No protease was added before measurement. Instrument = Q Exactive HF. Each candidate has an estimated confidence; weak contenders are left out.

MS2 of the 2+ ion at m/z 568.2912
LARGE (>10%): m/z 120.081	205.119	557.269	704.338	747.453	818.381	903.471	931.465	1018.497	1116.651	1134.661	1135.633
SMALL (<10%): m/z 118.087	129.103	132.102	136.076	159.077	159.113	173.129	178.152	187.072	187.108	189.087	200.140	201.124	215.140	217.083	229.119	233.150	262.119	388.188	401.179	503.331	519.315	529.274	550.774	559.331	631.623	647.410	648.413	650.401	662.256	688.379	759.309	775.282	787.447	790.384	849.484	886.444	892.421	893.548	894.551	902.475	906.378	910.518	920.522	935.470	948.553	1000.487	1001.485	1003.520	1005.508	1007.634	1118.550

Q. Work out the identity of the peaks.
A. 118.087 (y1 +V), 205.119 (y2 +S), 401.179 (b3 +RED), 557.269 (b5 +GV), 704.338 (b6 +F), 818.381 (b7 +N), 931.465 (b8 +I), 1018.497 (b9 +S), 187.108 (y2-18), 1000.487 (b9-18), 529.274 (a5), 790.384 (a7), 903.471 (a8), 173.129 (int(IS-28)), 201.124 (int(IS)), 262.119 (int(FN)), 120.081 (immonium F)

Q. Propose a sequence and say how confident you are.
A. REDGVFNISV (confident, 99%)

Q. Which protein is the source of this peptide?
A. GMP synthase [glutamine-hydrolyzing] (GMPS, P49915), residues 124 to 133.

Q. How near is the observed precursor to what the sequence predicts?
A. The error is +0.8 ppm relative to the theoretical m/z of 568.2907.

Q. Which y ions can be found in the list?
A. y1 and y2.

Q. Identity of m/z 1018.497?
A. You are looking at b9 at m/z 1018.497, which corresponds to the first 9 residues (REDGVFNIS), charge 1+.